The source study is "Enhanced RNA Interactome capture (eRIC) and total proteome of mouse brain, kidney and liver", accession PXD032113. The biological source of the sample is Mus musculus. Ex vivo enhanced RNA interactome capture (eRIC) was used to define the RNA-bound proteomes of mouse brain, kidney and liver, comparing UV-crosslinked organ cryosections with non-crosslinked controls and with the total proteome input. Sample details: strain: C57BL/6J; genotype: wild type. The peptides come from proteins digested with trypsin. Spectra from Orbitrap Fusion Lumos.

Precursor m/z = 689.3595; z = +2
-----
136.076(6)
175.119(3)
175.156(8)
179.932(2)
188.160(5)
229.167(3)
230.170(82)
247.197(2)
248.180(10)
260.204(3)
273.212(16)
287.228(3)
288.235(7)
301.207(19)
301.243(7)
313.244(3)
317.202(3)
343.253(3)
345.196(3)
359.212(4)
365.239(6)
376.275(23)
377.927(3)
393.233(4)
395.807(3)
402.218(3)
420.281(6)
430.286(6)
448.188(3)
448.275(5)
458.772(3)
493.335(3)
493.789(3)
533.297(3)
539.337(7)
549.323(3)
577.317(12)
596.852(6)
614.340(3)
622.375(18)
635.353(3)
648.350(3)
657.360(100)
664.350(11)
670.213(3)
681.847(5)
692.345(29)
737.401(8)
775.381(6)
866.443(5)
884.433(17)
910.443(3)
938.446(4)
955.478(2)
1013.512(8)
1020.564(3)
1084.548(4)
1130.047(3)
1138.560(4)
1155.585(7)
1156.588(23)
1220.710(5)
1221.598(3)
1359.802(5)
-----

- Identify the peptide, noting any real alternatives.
  [TMT6plex]-AFEDM[Oxidation]YK[TMT6plex]
Posterior probability: 98%
Other possibilities: none found

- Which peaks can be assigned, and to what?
  136.076,Y immonium
230.170,tag ion
273.212,a(1)
301.207,b(1)
376.275,y(1)
420.281,a(2)
448.275,b(2)
539.337,y(2)
549.323,a(3)
577.317,b(3)
622.375,y(3)-CH4SO
657.360,precursor-CH4SO++
664.350,a(4)
692.345,b(4)
737.401,y(4)-CH4SO
775.381,b(5)-CH4SO
866.443,y(5)-CH4SO
938.446,b(6)-CH4SO
1013.512,y(6)-CH4SO

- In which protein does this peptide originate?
  Tudor domain-containing protein 7 (Tdrd7, Q8K1H1), residues 352 to 358.

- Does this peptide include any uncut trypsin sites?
  Missed sites: 0.